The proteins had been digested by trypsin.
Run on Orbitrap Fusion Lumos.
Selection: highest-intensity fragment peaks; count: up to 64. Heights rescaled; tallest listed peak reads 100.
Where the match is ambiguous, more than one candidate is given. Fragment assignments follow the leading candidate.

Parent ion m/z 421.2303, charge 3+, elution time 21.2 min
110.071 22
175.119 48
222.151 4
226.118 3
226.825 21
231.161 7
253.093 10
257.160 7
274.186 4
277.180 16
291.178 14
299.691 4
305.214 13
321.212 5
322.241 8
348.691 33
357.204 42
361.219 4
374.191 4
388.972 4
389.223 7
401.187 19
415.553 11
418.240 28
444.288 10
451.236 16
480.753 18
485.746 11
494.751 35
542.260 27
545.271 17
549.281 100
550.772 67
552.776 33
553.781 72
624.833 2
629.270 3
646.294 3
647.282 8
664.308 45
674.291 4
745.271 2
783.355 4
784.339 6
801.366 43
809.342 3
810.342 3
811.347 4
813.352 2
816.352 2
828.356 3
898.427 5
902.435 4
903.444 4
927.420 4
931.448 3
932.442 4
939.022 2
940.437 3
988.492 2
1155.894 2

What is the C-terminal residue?
Arginine [R].

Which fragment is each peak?
175.12 y1 +R, 274.19 y2 +V, 361.22 y3 +S, 418.24 y4 +G, 549.28 y5 +M, 664.31 y6 +D, 801.37 y7 +H, 401.19 y7(2+), 231.16 b1(2+) +[TMTpro]-R, 299.69 b2(2+) +H, 357.20 b3(2+) +D, 451.24 b5(2+) +MG, 988.49 b6 +S, 494.75 b6(2+), 257.16 y2-17, 646.29 y6-18, 647.28 y6-17, 783.36 y7-18, 784.34 y7-17, 291.18 b2-17(2+), 348.69 b3-17(2+), 485.75 b6-18(2+), 415.55 precursor-17(3+), 253.09 internal HD, 110.07 immonium H, 305.21 tag ion

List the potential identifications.
[TMTpro]-RHDMGSVR (confidence 99%)